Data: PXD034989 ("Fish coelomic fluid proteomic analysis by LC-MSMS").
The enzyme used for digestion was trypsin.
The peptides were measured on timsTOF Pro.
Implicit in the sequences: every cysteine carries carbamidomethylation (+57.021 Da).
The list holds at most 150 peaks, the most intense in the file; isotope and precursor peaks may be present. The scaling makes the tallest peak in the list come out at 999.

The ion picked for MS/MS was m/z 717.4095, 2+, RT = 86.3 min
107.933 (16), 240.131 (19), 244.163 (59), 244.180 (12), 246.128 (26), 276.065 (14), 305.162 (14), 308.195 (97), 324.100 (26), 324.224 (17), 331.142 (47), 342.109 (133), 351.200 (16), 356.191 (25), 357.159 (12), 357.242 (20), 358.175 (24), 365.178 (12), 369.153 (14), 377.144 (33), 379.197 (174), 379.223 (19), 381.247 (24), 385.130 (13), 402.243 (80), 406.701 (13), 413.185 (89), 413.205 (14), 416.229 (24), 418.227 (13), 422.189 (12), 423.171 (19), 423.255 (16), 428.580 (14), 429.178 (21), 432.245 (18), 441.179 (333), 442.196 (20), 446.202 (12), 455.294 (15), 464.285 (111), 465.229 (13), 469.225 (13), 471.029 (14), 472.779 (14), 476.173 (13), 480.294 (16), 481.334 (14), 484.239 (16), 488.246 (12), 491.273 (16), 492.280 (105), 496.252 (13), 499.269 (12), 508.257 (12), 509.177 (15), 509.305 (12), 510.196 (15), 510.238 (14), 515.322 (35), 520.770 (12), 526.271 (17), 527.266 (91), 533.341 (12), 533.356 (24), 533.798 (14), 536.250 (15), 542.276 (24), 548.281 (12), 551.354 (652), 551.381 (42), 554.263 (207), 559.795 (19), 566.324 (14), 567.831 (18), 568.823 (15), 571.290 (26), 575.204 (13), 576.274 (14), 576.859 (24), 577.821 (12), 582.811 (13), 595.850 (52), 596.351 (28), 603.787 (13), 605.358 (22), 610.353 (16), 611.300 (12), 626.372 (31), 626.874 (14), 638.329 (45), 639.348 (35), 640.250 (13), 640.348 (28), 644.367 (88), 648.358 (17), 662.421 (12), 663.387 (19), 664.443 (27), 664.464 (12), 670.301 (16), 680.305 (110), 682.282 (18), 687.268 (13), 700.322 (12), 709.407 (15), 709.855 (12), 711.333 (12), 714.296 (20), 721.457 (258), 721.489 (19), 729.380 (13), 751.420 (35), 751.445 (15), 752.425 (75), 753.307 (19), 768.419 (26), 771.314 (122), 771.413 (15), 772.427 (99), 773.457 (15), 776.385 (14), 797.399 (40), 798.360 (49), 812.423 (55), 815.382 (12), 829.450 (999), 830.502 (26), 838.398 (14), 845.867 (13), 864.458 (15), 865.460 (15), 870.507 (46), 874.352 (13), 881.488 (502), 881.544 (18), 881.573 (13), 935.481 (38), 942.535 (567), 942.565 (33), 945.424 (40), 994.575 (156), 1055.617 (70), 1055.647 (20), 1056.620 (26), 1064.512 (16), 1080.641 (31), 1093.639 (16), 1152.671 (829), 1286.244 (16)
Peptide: [Gln->pyro-Glu]-QAVPLLGQEINIR (0.99)
Theoretical neutral mass: 1432.8038 Da
Intensity explained: 40%
Backbone bonds with an ion: 8 of 12
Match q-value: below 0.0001
Precursor neutral mass: 1432.804 Da
Peak identities: int(PLL) = 324.224; a4+ = 351.200; b4+ = 379.197; int(AVPL) = 381.247; y3+ = 402.243; a5+ = 464.285; b5+ = 492.280; int(PLLGQ) = 509.305; y10-H2O++ = 567.831; b6+ = 605.358; y11++ = 626.372; y11++ M+1 = 626.874; y5+ = 644.367; y6+ = 772.427; y7-NH3+ = 812.423; y7+ = 829.450; y8+ = 942.535; y9+ = 1055.617; y9+ M+1 = 1056.620; y10+ = 1152.671